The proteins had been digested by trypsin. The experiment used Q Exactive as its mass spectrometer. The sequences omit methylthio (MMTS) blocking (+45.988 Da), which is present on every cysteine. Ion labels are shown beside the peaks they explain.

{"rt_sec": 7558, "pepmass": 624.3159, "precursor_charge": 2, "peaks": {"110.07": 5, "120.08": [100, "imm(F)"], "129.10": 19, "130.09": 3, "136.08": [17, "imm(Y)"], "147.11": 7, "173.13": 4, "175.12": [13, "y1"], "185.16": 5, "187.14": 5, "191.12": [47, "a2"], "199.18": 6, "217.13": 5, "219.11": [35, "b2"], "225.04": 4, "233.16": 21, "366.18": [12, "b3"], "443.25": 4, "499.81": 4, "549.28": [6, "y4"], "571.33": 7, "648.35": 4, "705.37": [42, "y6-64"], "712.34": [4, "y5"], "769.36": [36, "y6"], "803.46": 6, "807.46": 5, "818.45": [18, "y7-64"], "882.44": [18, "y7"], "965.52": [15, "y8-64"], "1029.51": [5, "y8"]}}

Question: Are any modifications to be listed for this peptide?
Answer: Modified: yes (oxidation on M7).

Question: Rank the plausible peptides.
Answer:
* AFFLGYM(+15.99)INR 99%

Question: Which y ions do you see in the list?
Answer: y1, y4, y5, y6, y7 and y8.

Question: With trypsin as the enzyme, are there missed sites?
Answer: Zero.